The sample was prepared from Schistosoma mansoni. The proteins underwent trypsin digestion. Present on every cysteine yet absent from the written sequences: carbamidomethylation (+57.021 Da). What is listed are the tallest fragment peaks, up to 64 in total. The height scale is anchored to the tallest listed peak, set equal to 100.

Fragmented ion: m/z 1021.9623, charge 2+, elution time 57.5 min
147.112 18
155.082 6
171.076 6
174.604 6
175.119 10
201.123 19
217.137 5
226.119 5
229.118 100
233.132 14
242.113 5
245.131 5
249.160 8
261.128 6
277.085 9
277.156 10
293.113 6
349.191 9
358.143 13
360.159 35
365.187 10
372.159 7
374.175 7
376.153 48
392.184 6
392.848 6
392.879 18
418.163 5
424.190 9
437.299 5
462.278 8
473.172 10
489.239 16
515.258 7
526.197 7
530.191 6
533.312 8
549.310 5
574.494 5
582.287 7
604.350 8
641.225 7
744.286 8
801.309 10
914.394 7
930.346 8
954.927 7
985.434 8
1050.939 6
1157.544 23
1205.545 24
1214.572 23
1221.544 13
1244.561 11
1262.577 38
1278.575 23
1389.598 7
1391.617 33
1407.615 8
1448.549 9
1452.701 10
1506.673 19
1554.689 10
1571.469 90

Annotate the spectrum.
229.118 b2, 376.153 b3, 1262.577 y12, 1391.617 y13, 1205.545 y11, 201.123 a2, 147.112 y1, 489.239 b4, 358.143 b3-H2O, 1244.561 y12-H2O, 473.172 int PMED, 277.156 int LY, 1554.689 y14, 349.191 y3, 424.190 int M(ox)LY, 277.085 int EM(ox), 533.312 y5, 604.350 y6, 462.278 y4, 249.160 int LY-CO, 155.082 int GP, 293.113 int YE, 261.128 y2-NH3

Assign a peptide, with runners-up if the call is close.
VEM(ox)LYEGPMEDEAAIAMK (99%)